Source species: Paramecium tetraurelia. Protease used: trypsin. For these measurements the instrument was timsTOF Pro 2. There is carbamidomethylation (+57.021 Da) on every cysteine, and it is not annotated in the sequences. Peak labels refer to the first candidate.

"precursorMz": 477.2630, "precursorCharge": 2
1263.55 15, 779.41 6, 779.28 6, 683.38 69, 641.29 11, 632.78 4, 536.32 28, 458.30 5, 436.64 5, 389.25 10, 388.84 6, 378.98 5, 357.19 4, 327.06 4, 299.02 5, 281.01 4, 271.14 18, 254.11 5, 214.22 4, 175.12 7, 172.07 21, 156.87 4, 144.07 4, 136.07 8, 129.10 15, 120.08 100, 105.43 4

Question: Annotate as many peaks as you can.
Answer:
m/z 175.12: y1
m/z 389.25: y3
m/z 536.32: y4
m/z 683.38: y5
m/z 172.07: b2
m/z 271.14: b3
m/z 779.41: b7
m/z 254.11: b3-NH3
m/z 144.07: a2
m/z 120.08: F immonium

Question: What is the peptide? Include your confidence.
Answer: NGVFFLTR
Match probability: 99%

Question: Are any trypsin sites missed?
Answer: Missed sites: 0.

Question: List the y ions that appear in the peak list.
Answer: y1, y3, y4 and y5.

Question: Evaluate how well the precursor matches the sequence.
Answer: Taking 477.2638 as the calculated m/z, the error equals -1.7 ppm.